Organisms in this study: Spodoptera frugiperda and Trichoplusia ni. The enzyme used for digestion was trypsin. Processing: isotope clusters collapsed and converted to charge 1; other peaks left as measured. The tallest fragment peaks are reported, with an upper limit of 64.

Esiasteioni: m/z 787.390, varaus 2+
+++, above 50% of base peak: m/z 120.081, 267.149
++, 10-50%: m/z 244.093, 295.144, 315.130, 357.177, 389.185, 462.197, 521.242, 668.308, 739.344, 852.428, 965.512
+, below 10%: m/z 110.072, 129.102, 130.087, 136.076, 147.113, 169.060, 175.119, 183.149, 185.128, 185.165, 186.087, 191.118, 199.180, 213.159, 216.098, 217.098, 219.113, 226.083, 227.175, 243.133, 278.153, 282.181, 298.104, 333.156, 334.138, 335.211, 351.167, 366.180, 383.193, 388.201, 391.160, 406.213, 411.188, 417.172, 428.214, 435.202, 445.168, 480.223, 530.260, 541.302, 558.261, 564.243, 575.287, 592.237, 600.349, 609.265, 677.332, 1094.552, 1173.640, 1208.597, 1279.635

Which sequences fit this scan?
  FFANELIAFDQMK - firm

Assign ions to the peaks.
120.081: F immonium, 267.149: a2, 739.344: y6, 295.144: b2, 852.428: y7, 244.093: int. NE, 668.308: y5, 521.242: y4, 389.185: y3-NH3, 315.130: int. ANE, 965.512: y8, 462.197: int. FANE, 357.177: int. NEL, 147.113: y1, 391.160: int. FDQ, 1279.635: y11, 278.153: y2, 186.087: int. AN, 406.213: y3, 129.102: y1-H2O, 219.113: int. FA, 428.214: int. ANEL, 592.237: b5-NH3, 388.201: y3-H2O, 1208.597: y10, 366.180: b3, 334.138: int. AFD, 191.118: int. FA-CO, 130.087: y1-NH3, 226.083: int. NE-H2O, 243.133: int. EL, 333.156: int. FAN, 227.175: int. LI, 609.265: b5, 199.180: int. LI-CO, 1094.552: y9, 185.128: int. IA, 480.223: b4, 216.098: int. NE-CO

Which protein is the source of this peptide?
Protein argonaute-2 isoform X1 (LOC118265413, A0A9R0F667, Spodoptera frugiperda), residues 355 to 367 (other genes whose proteins hold it: 3).

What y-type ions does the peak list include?
y1, y2, y3, y4, y5, y6, y7, y8, y9, y10 and y11.